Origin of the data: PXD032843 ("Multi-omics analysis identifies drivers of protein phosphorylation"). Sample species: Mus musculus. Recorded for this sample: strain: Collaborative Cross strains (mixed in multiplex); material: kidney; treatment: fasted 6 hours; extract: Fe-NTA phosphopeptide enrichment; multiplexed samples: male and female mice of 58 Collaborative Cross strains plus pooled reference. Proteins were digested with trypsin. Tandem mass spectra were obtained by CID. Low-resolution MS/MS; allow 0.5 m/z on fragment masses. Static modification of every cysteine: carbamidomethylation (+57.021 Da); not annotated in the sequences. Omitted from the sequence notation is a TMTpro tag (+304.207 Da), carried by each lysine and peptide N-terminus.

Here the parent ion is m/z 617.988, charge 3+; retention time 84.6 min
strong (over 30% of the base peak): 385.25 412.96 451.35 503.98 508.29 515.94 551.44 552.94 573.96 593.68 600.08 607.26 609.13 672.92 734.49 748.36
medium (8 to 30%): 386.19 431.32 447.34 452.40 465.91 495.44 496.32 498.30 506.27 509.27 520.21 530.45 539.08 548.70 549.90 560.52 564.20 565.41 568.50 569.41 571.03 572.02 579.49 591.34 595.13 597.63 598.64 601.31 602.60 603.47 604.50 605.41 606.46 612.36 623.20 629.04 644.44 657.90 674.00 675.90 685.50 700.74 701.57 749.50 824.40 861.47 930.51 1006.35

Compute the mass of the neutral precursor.
Taking the proton mass 1.00728 off the m/z and then multiplying by 3 gives 1850.942 Da.

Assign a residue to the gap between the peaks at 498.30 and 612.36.
The observed gap, 114.06, agrees with the residue mass of asparagine (N), 114.04.

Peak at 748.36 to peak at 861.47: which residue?
With a residue mass of 113.08, leucine or isoleucine (L/I) matches the gap of 113.11.

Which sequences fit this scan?
SNLELS[+79.9663]PDNLPLR (confidence 0.99)

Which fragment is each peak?
385.25 y3, 386.19 y3 iso1, 412.96 y7++, 465.91 b6-H3PO4++, 496.32 y8++, 498.30 y4, 503.98 y9-H3PO4++, 506.27 b2, 552.94 y9++, 572.02 b8-H3PO4++, 591.34 a3, 612.36 y5, 629.04 b9-H3PO4++, 685.50 b10-H3PO4++, 734.49 b10++, 748.36 b4, 749.50 b4 iso1, 824.40 y7, 861.47 b5, 930.51 b6-H3PO4

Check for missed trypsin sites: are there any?
The peptide contains none.

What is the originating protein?
Lysine-specific histone demethylase 1B (Kdm1b, Q8CIG3), residues 12 to 24.

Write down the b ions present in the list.
b2, b4, b5 and b10.